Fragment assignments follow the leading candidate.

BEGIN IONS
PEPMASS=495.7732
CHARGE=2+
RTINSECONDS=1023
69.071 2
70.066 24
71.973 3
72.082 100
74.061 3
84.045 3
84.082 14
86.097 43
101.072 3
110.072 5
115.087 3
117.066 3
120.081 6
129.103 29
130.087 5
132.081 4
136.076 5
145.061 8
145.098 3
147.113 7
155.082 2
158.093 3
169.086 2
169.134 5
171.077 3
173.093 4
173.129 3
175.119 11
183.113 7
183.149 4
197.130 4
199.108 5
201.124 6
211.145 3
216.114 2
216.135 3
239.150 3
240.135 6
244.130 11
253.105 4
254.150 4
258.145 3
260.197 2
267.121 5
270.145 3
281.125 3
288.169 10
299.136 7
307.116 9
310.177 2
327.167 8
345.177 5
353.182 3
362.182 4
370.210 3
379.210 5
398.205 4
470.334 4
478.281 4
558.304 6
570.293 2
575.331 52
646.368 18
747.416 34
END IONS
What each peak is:
- 70.066: imm(P)
- 72.082: imm(V)
- 74.061: imm(T)
- 117.066: a2
- 120.081: imm(F)
- 145.061: b2
- 145.098: internal TA-CO
- 155.082: internal TA-H2O
- 158.093: y1-NH3
- 169.134: internal PV-CO
- 173.093: internal TA
- 173.129: internal VT-CO
- 175.119: y1
- 183.113: internal VT-H2O
- 197.130: internal PV
- 201.124: internal VT
- 216.135: a3
- 240.135: internal GVT-H2O
- 244.130: b3
- 254.150: internal PVG
- 258.145: internal GVT
- 270.145: internal TAP
- 288.169: y5^2+
- 327.167: b4-H2O
- 345.177: b4
- 362.182: y3-NH3
- 379.210: y3
- 398.205: b5-H2O
- 478.281: y4
- 558.304: y5-NH3
- 575.331: y5
- 646.368: y6
- 747.416: y7
Interpretation: SGVTAPVGFR - confident
PTMs: none
Molecular formula: C44H71N13O13
Theoretical neutral mass: 989.5294 Da
Share of listed intensity explained: 66%
Backbone bonds with an ion: 7 of 9
Neutral mass: 989.532 Da

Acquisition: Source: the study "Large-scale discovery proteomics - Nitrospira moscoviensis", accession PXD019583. The specimen is from Nitrospira moscoviensis. Sample details: strain: M-1; genome: NZ_CP011801.1; material: cells; medium: NOB mineral salts medium with nitrite; setting: membrane bioreactor, steady state; extract: membrane protein fraction (DDM solubilised). The sample was digested using trypsin. Note that the instrument was Q Exactive.